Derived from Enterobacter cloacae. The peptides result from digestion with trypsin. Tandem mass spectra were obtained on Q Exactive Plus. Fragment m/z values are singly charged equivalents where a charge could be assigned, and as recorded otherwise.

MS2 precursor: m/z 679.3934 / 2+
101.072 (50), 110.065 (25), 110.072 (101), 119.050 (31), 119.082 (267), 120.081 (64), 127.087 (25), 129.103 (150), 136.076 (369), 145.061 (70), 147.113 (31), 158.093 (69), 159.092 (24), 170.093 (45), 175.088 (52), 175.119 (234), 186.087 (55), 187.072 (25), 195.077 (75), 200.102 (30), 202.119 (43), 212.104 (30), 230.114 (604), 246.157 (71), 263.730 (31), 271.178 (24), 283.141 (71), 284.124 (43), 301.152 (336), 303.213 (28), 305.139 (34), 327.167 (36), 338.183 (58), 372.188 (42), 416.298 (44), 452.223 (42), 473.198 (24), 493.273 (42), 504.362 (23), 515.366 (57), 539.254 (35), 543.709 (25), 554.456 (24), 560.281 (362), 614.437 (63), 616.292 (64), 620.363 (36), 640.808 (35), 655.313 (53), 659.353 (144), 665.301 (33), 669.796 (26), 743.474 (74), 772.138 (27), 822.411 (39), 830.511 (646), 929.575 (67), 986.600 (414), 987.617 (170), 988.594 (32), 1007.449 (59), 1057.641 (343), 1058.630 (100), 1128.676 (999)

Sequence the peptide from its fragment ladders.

For precursor m/z 679.3934 and charge 2+: neutral mass 1356.772 Da.

y series, reading in from the C-terminus, initial value water plus a proton (19.018):
y1 175.119: +156.101 = R
y2 303.213: +128.094 = K
y3 416.298: +113.085 = L/I
y4 515.366: +99.068 = V
y5 614.437: +99.071 = V
y6 743.474: +129.037 = E
y7 830.511: +87.037 = S
y8 929.575: +99.064 = V
y9 986.600: +57.025 = G
y10 1057.641: +71.041 = A
y11 1128.676: +71.035 = A
Step from the final y ion to the whole peptide (MH+): 229.10 = a gap consistent with Q + T

b series, N-terminal end first, starting from the mass of a proton (1.007):
b2 230.114: +229.107 = a gap consistent with Q + T
b3 301.152: +71.038 = A
b4 372.188: +71.036 = A

What the steps support is {229.107}AAGVSEVVLKR; they leave the rest open. Any L could be I.

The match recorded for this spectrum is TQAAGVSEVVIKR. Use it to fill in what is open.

229.107 Da is TQ, whose residues add up to 229.106.
Total: 1356.773 Da calculated, 1356.772 Da from the precursor.

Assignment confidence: 99%
Marked peaks: 101.07 imm(Q); 158.09 y1-17; 175.12 y1; 200.10 int QA; 202.12 a2; 212.10 b2-18; 230.11 b2; 283.14 b3-18; 284.12 b3-17; 301.15 b3; 303.21 y2; 372.19 b4; 416.30 y3; 515.37 y4; 614.44 y5; 620.36 y12-17^2; 743.47 y6; 830.51 y7; 929.58 y8; 986.60 y9; 1057.64 y10; 1128.68 y11